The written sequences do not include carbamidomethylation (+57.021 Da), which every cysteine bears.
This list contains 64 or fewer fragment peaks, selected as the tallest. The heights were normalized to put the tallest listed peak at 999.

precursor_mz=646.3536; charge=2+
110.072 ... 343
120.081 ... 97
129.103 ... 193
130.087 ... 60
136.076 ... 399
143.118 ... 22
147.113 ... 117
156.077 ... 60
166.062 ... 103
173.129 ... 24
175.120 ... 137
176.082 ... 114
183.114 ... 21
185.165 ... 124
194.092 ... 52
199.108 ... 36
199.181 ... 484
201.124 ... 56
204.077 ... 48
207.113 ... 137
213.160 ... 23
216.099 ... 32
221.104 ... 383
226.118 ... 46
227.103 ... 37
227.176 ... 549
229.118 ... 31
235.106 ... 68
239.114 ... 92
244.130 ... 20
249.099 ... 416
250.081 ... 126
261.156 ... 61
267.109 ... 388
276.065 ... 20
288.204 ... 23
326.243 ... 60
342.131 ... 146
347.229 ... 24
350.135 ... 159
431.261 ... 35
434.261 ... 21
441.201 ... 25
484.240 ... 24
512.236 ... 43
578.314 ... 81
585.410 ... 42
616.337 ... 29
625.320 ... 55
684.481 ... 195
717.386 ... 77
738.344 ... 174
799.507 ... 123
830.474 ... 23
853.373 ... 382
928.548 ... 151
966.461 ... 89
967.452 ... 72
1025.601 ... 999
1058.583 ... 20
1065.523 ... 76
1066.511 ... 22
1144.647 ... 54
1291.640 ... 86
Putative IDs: {"EHPEDVALLIR": 0.75, "EHPEDVALLLR": 0.25}
Observed mass: 1290.693 Da
Fragment matches, taking the likeliest candidate: 110.072 (imm. H) | 175.120 (y1) | 239.114 (a2) | 249.099 (b2-H2O) | 267.109 (b2) | 288.204 (y2) | 342.131 (internal PED) | 441.201 (internal PEDV) | 512.236 (internal PEDVA) | 585.410 (y5) | 625.320 (internal PEDVAL) | 684.481 (y6) | 799.507 (y7) | 928.548 (y8) | 1025.601 (y9) | 1144.647 (y10-H2O)
Probable second peptide in the scan: YADLLTGQGINK (2+, m/z 646.85): 147.113 (y1) | 235.106 (b2) | 261.156 (y2) | 350.135 (b3) | 431.261 (y4) | 717.386 (y7) | 830.474 (y8) | 1058.583 (y10)

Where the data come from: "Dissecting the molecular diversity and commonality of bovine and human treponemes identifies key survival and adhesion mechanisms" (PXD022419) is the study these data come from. Sample details: material: cell pellet. Proteins were digested with trypsin. MS/MS acquired on Q Exactive.